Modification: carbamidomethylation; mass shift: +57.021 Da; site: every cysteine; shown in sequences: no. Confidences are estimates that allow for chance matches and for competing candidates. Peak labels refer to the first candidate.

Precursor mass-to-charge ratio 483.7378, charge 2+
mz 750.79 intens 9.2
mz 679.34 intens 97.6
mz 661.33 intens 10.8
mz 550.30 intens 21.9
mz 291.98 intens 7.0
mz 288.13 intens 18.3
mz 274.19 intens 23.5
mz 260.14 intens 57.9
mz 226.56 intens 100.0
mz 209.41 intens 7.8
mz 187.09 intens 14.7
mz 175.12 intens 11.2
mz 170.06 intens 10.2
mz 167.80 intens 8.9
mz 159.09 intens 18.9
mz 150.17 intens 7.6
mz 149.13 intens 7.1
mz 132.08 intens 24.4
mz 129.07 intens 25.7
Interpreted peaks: {"y_1+ +R": 175.12, "y_2+ +V": 274.19, "y_4+ +FE": 550.30, "y_5+ +E": 679.34, "b_2+ +TW": 288.13, "y_5-H2O+": 661.33, "a_2+": 260.14, "imm. W": 159.09}
Peptide: TWEFEVR (prob. 95%)
Formula: C45H63N11O13 | Calculated mass: 965.4607 Da | Explained intensity: 54% | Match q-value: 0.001 | Source protein: Fibronectin type III domain-containing protein (CBS1_08430, A0ABX5QT92) | Residues: 723-729 | Organism: Fervidobacterium changbaicum

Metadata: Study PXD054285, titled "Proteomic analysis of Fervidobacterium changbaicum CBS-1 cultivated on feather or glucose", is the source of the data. The sample was obtained from Fervidobacterium changbaicum. Sample conditions: strain: CBS-1; genome: CP026721. Protein digestion was performed with trypsin. Analysis was carried out on Orbitrap Exploris 480.